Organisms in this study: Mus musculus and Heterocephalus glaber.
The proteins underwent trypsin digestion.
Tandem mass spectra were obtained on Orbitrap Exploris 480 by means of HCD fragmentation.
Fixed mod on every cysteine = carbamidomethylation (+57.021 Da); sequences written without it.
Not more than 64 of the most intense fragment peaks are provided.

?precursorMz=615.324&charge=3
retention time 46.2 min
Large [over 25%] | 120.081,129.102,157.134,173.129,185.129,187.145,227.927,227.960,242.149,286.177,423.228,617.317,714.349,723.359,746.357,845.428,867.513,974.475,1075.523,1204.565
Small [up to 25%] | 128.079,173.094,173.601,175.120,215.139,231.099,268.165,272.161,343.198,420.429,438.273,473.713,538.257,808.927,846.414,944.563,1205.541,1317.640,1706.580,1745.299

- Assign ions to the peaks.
  175.120 = y1, 423.228 = y3, 617.317 = y5, 746.357 = y6, 845.428 = y7, 974.475 = y8, 1075.523 = y9, 538.257 = y9++, 1204.565 = y10, 1317.640 = y11, 723.359 = y13++, 185.129 = b2, 286.177 = b3, 714.349 = y13-H2O++, 268.165 = b3-H2O, 438.273 = b5-H2O, 157.134 = a2, 173.094 = internal-AT, 187.145 = internal-TL-CO, 215.139 = internal-TL, 231.099 = internal-ET, 242.149 = internal-LGA, 272.161 = internal-TLG, 343.198 = internal-ATLG, 120.081 = imm(F)

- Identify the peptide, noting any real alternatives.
  * LATLGALETEVEGHTFR, firm